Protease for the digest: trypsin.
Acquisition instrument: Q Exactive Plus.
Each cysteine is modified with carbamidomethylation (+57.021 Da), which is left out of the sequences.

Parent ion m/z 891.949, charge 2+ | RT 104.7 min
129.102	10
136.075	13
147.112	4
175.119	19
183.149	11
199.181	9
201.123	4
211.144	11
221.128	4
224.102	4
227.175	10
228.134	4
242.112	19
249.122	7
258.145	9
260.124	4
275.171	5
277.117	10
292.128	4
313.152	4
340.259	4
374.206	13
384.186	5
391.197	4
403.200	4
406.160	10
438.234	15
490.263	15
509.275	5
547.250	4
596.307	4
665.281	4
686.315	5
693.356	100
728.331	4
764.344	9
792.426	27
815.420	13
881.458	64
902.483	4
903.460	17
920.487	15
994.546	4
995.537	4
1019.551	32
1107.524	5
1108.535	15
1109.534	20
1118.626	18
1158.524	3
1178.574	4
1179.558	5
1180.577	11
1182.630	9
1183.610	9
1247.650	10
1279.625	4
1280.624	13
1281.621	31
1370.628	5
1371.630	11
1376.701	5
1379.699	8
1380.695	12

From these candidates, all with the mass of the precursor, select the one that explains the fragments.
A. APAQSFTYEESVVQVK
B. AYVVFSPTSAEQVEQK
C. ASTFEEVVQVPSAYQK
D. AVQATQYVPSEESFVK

Result: C, ASTFEEVVQVPSAYQK. b and y ions matched to peaks: 1 for A, 4 for B, 15 for C and 1 for D.

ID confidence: firm
Explained peaks: y6 at 693.356; y9 at 1019.551; y7 at 792.426; b3-H2O at 242.112; y10 at 1118.626; y8-NH3 at 903.460; y8 at 920.487; y3 at 438.234; immonium Y at 136.075; int. FE at 277.117; y1-H2O at 129.102; y11 at 1247.650; int. FEE at 406.160; y2-NH3 at 258.145; b7 at 764.344; int. TF at 249.122; y12 at 1376.701; y4 at 509.275; y2 at 275.171; b3 at 260.124; b6 at 665.281; int. TF-CO at 221.128; int. PSAYQ at 547.250; y1 at 147.112; int. VQ at 228.134; y5 at 596.307; int. YQ at 292.128; y8-H2O at 902.483